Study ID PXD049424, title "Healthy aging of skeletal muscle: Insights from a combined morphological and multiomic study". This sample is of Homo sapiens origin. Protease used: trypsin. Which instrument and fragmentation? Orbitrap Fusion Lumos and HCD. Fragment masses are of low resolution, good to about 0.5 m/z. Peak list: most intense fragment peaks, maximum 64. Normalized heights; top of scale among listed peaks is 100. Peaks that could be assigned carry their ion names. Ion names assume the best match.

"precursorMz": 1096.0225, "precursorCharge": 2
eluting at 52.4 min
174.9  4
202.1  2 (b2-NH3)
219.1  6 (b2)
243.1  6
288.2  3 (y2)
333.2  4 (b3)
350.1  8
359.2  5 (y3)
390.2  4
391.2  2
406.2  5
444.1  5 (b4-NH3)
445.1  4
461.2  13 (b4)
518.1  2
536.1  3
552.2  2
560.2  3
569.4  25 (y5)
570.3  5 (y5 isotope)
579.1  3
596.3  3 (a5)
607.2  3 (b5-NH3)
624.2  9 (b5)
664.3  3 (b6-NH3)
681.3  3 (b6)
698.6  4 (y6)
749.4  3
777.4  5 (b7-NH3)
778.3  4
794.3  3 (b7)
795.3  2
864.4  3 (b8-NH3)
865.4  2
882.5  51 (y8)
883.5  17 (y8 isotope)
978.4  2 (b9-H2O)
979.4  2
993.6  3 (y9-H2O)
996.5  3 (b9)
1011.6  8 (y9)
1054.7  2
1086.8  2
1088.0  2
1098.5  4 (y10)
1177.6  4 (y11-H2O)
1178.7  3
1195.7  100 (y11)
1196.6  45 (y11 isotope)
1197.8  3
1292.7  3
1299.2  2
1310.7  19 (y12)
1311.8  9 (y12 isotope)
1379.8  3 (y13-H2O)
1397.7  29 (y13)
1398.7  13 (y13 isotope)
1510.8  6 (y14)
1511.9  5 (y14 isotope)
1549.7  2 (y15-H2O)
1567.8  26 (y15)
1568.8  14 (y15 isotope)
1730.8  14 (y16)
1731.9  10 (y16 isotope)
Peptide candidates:
1) AM(+15.99)NQYGLSDPSEPSEPIALR [99%]
Modified residues: oxidation on M2
Theoretical neutral mass: 2190.0263 Da
Error: +1.9 ppm
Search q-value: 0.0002
Protein: Myomesin-3 (MYOM3, Q5VTT5)
Location: 577-596
Observed mass: 2190.030 Da
Order not fixed by the main ion series: A1-M2, P13-S14, P16-I17, L19-R20